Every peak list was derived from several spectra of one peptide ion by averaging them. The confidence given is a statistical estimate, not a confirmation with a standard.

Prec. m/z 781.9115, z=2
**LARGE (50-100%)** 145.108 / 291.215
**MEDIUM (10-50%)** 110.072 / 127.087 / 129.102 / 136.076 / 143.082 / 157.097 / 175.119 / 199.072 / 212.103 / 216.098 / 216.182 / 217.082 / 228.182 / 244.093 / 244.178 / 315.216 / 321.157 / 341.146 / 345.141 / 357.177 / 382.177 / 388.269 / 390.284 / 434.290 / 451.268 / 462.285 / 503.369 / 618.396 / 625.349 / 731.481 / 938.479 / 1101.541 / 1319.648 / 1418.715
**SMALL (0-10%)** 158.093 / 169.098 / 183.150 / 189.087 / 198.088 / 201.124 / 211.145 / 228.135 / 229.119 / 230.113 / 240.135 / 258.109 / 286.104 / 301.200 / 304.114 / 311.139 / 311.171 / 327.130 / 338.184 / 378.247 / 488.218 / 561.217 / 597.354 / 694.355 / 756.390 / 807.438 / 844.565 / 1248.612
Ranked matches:
#1 (+144.10)-VAFYMINEIYR - 0.99
Modifications: an iTRAQ 4-plex tag on the N-terminus | Molecular formula: C71[13C]3H111N16[15N]O18S | Order not shown by the fragments: N7-E8
Identified fragments:
imm Y 136.076
whole tag 145.108
y1-NH3 158.093
y1 175.119
a1 216.182
b1 244.178
b2 315.216
y2-NH3 321.157
y2 338.184
int. INE 357.177
int. AFY 382.177
a3 434.290
y3 451.268
b3 462.285
int. MINE 488.218
a4 597.354
b4 625.349
y5 694.355
b5 756.390
y6 807.438
y7 938.479
y8 1101.541
y9 1248.612
y10 1319.648

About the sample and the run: The biological source of the sample is Plasmodium falciparum. Fragmentation mode: HCD.